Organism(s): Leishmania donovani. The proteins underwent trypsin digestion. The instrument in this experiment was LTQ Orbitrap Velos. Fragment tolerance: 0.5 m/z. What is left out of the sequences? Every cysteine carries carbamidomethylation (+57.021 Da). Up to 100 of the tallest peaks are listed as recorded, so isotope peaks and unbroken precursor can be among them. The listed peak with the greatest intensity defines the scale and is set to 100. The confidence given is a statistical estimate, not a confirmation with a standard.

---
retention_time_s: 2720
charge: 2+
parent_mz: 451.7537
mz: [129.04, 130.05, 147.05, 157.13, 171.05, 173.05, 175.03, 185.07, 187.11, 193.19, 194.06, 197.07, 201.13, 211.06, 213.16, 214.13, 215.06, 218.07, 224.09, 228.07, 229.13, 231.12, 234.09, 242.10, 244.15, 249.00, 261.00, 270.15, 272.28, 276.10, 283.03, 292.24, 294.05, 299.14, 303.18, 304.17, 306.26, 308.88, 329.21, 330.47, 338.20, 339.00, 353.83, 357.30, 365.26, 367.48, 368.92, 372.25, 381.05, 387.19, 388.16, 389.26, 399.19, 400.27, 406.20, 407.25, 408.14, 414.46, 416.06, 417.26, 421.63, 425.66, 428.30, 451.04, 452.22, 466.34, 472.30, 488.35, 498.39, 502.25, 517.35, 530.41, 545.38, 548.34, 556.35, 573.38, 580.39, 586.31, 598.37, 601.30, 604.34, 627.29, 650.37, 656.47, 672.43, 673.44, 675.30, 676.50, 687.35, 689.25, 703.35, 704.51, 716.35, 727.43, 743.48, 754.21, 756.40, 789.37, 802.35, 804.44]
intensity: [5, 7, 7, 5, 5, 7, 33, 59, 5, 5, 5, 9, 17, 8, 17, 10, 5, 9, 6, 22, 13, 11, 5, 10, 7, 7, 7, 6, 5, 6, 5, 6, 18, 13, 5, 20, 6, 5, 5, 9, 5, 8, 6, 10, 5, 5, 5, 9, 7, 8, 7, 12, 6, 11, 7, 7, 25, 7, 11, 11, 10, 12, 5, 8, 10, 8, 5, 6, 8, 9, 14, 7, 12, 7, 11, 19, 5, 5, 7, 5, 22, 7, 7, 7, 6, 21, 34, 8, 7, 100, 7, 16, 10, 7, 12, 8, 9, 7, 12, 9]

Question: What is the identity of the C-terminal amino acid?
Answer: Lysine [K].

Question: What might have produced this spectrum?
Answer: LNASQLEK
Confidence: confident, 99%

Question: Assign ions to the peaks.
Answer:
147.05 y1
276.10 y2
389.26 y3
517.35 y4
604.34 y5
675.30 y6
789.37 y7
228.07 b2
299.14 b3
627.29 b6
756.40 b7
130.05 y1-NH3
372.25 y3-NH3
586.31 y5-H2O
211.06 b2-NH3
676.50 y6+i

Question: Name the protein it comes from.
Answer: Radial spoke protein 3 family protein (CGC20_33120, A0A3Q8IG75), residues 336 to 343.